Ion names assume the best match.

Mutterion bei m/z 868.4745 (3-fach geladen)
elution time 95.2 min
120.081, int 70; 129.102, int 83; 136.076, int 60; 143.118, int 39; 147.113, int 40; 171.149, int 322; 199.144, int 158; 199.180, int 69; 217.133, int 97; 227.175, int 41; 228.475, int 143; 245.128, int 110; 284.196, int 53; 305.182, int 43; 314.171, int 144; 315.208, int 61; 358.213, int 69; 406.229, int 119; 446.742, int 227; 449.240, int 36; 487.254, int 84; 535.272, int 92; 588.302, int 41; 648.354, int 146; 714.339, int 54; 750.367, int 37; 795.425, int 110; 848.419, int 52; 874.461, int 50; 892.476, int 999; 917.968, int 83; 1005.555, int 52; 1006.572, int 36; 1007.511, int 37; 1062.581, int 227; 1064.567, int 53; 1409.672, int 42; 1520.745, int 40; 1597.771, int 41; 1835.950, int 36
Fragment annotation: 147.113 y1 +K | 917.968 y16^2 | 227.175 b2 +LI | 284.196 b3 +G | 129.102 y1-18 | 199.180 a2 | 120.081 immonium F | 136.076 immonium Y
First choice: LIGLSATLPNYEDVATFLRVDPAK
Estimated probability: 0.60
Precursor neutral mass: 2602.402 Da
Looks chimeric with: VVDYTTAKEFADSLGIPFLETSAK/3 at m/z 868.12, with 199.144 b2 | 305.182 y3 | 314.171 b3 | 406.229 y4 | 535.272 y5 | 648.354 y6 | 750.367 b7 | 795.425 y7 | 892.476 y8 | 1005.555 y9 | 1062.581 y10 | 1597.771 b15

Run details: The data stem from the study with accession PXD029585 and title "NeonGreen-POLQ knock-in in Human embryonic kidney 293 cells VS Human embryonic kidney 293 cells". Source organism: Homo sapiens. Nuclear extracts (5 mg) immunoprecipitated with mNeonGreen-Trap magnetic agarose beads, on-bead trypsin/LysC digestion, C18 StageTip desalting; label-free nanoLC-MS/MS on Orbitrap Exploris 480. enzyme=trypsin. Acquisition details: instrument Orbitrap Exploris 480, fragmentation HCD.